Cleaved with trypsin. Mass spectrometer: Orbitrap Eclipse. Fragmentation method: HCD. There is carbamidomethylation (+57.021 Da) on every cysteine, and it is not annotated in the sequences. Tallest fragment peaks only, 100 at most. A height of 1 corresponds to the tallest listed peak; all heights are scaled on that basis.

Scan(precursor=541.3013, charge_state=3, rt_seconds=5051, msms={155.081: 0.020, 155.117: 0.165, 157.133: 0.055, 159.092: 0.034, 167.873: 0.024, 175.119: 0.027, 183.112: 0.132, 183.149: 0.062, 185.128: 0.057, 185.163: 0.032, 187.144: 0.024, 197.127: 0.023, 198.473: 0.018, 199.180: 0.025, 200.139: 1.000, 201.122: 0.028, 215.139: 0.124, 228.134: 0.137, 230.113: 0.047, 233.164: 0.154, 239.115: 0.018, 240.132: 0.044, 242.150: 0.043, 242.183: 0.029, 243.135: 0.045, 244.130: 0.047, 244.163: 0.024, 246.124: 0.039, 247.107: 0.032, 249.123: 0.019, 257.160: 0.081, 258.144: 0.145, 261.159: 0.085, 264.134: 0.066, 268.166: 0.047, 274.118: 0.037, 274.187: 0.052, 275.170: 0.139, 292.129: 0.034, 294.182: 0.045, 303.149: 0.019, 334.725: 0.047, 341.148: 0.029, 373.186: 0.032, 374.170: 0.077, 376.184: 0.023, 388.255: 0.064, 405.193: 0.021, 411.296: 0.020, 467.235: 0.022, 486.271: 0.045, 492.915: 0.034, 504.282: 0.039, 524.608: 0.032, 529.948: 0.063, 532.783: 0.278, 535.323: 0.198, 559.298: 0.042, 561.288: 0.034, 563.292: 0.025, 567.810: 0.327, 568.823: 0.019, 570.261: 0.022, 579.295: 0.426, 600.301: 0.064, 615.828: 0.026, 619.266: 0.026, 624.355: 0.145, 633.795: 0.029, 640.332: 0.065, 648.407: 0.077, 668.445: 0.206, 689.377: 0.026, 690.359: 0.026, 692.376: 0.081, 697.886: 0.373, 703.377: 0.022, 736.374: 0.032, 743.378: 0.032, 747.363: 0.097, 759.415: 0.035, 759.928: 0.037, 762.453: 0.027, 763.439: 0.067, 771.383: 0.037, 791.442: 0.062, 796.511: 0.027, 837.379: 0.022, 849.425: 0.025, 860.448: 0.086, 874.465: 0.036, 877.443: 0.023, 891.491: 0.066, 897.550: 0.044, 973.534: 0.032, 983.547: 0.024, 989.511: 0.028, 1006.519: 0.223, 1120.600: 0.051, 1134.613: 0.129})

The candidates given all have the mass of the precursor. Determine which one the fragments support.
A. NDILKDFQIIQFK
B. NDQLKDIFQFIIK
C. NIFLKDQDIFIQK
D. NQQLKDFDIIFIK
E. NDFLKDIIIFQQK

C

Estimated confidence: 0.99
Peak labels: 200.139 is a2, 228.134 is b2, 233.164 is internal-IF-CO, 242.150 is internal-IQ, 244.130 is internal-KD, 257.160 is y2-H2O, 258.144 is y2-NH3, 261.159 is internal-IF, 268.166 is y4 2+, 275.170 is y2, 376.184 is internal-DIF, 388.255 is y3, 504.282 is internal-FLKD, 535.323 is y4, 559.298 is y9-NH3 2+, 567.810 is y9 2+, 624.355 is y10 2+, 648.407 is y5, 689.377 is y11-NH3 2+, 697.886 is y11 2+, 763.439 is y6, 874.465 is y7-NH3, 891.491 is y7, 1006.519 is y8, 1134.613 is y9